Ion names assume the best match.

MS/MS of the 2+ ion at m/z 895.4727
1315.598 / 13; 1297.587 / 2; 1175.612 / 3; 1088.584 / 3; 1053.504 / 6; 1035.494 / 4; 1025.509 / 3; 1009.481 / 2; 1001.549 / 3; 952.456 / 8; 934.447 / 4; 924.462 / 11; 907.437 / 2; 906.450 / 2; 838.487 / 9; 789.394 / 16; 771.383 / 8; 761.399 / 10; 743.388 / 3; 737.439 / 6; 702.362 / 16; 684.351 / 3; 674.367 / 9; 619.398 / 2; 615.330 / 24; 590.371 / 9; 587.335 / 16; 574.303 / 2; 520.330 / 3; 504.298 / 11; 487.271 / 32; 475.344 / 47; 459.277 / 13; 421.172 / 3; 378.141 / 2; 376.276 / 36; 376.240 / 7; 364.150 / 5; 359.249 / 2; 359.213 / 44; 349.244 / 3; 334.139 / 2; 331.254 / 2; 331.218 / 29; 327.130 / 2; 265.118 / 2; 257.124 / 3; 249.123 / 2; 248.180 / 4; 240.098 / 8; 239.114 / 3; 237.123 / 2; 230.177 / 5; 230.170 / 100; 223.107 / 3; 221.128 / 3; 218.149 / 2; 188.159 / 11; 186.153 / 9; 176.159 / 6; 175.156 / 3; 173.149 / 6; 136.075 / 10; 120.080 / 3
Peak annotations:
mz,ion
120.080,imm. F
136.075,imm. Y
221.128,int(TF-CO)
230.170,tag ion
237.123,int(YT-CO)
249.123,int(TF)
257.124,int(QQ)
265.118,int(YT)
331.218,a1
359.213,b1
359.249,y1-NH3
364.150,int(TFD)
376.276,y1
459.277,a2
475.344,y2
487.271,b2
587.335,a3
590.371,y3
615.330,b3
674.367,a4
684.351,b4-H2O
702.362,b4
737.439,y4
761.399,a5
771.383,b5-H2O
789.394,b5
838.487,y5
924.462,a6
934.447,b6-H2O
952.456,b6
1001.549,y6
1025.509,a7
1035.494,b7-H2O
1053.504,b7
1088.584,y7
1175.612,y8
1297.587,b9-H2O
1315.598,b9
Peptide candidates: {"[TMT6plex]-EQQSSYTFDVK[TMT6plex]": "99%"}
Mods: a TMT 6/10/11-plex tag on the N-terminus and a TMT 6/10/11-plex tag on K11 | Error: +0.5 ppm | Explained intensity: 83% | Bonds covered: 10 of 10 | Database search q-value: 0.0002 | Source protein: Protocadherin 9 (Pcdh9, A0A8I5ZK96) | Species: Rattus norvegicus

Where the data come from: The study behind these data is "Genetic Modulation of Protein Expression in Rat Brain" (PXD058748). Biological source: Rattus norvegicus. Conditions of this sample: material: whole brain. The protein sample was treated with trypsin for digestion. MS2 spectra: HCD, acquired on Orbitrap Fusion.